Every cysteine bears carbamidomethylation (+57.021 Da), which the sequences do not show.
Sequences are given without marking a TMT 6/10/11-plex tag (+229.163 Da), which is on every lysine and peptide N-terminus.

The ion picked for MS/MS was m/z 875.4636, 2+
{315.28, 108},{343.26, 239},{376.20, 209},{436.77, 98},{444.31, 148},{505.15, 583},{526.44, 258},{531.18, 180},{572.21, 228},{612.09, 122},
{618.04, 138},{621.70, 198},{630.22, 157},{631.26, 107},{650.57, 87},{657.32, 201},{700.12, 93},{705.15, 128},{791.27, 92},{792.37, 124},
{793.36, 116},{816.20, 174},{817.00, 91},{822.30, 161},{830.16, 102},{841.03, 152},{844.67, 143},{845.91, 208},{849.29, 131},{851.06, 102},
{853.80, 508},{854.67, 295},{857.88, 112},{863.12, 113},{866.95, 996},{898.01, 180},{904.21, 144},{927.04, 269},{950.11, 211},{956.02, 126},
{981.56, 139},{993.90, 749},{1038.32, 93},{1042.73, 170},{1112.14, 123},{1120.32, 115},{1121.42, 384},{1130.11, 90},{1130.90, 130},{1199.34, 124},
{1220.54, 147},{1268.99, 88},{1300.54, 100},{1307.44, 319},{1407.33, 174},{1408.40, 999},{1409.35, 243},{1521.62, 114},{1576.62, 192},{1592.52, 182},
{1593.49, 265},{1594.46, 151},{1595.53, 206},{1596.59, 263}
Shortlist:
  ITSVCNFFTYIR 0.90
Molecular formula: C78[13C]4H125N18[15N]O21S
Precursor mass error: +0.2 ppm
Matched intensity: 15%
Cleavages seen: 4 of 11
Protein's organism: Mus musculus
Peak labels:
m/z 315.28: a1
m/z 343.26: b1
m/z 444.31: b2
m/z 531.18: b3
m/z 630.22: b4
m/z 866.95: prec-18^2
m/z 1120.32: y8

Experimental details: The sample under study is from Mus musculus. Enzyme: trypsin. Peptides were fragmented with CID. MS2 resolution: low (0.5 m/z tolerance).